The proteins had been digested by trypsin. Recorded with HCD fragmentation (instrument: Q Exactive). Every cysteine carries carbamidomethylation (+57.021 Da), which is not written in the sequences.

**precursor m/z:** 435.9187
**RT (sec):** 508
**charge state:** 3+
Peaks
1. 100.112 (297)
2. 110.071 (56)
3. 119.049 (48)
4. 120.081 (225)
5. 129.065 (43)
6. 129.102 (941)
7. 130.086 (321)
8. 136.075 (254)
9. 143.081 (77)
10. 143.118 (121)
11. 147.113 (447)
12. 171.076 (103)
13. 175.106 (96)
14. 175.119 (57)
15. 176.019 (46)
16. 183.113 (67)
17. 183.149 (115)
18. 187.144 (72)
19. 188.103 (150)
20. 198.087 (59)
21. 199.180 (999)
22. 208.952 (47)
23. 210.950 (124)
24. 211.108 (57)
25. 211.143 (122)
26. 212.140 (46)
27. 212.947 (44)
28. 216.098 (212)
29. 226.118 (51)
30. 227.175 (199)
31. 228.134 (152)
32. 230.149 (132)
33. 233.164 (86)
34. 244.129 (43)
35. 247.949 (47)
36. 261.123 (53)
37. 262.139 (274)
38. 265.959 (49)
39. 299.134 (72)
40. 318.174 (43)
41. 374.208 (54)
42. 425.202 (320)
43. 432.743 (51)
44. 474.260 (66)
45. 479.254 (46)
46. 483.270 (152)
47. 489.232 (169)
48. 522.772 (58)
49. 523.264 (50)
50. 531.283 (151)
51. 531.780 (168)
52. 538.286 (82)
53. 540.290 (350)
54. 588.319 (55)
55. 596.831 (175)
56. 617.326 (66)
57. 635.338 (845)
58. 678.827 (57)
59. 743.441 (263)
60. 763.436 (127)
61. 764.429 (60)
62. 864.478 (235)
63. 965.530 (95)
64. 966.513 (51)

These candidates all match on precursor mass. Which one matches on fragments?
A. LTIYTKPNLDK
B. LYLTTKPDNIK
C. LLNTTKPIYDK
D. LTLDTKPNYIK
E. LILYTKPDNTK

It's C: LLNTTKPIYDK.

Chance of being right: 99%
Peak labels:
y1-H2O 129.102
y1-NH3 130.086
imm(Y) 136.075
y1 147.113
int(PI-CO) 183.149
int(NT-CO) 188.103
int(NT-H2O) 198.087
a2 199.180
int(PI) 211.143
int(TK-H2O) 212.140
int(NT) 216.098
b2 227.175
int(LN) 228.134
int(TK) 230.149
y2-H2O 244.129
y2 262.139
y5^2 318.174
int(PIY) 374.208
y3 425.202
y7^2 432.743
y8-H2O^2 474.260
y8^2 483.270
int(PIYD) 489.232
y9-H2O^2 531.283
y9-NH3^2 531.780
y4 538.286
y9^2 540.290
y10-NH3^2 588.319
y10^2 596.831
y5-H2O 617.326
y5 635.338
y6 763.436
y7 864.478
y8 965.530